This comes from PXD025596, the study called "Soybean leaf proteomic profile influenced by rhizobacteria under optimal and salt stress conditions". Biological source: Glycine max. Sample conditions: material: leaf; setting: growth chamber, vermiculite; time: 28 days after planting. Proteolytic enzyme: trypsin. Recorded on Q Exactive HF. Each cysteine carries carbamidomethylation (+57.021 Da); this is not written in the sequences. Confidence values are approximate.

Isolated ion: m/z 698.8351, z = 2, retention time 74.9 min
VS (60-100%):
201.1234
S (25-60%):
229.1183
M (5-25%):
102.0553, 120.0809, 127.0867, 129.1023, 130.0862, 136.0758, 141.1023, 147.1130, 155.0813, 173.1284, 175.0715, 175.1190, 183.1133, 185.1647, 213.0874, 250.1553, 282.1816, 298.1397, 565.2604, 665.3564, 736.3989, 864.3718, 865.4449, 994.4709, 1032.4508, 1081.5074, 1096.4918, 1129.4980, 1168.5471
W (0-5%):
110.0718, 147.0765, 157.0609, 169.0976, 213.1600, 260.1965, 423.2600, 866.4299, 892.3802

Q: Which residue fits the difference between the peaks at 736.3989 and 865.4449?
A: The gap amounts to 129.0460; the matching residue is glutamate (E) at residue mass 129.0426.

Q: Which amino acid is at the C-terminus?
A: Lysine, symbol K.

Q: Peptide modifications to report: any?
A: No modifications to list.

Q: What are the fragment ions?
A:
- 147.11: y1 +K
- 260.20: y2 +L
- 423.26: y3 +Y
- 665.36: y5 +NQ
- 736.40: y6 +A
- 865.44: y7 +E
- 1081.51: y9 +SE
- 1168.55: y10 +S
- 229.12: b2 +DL
- 129.10: y1-H2O
- 130.09: y1-NH3
- 298.14: b3-H2O
- 201.12: a2
- 147.08: int(SS-CO)
- 157.06: int(SS-H2O)
- 175.07: int(SS)
- 102.06: immonium E
- 136.08: immonium Y

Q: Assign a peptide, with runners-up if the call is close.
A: DLSSEEANQYLK
Estimated confidence: 0.99

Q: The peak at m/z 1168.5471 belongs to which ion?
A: That peak, m/z 1168.5471, is y10: the last 10 residues (SSEEANQYLK), charge 1+.

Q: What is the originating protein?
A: Lysine--tRNA ligase (LOC100789811, K7MJN5), residues 438 to 449 (shared; other genes: 2).

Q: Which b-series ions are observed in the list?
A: b2.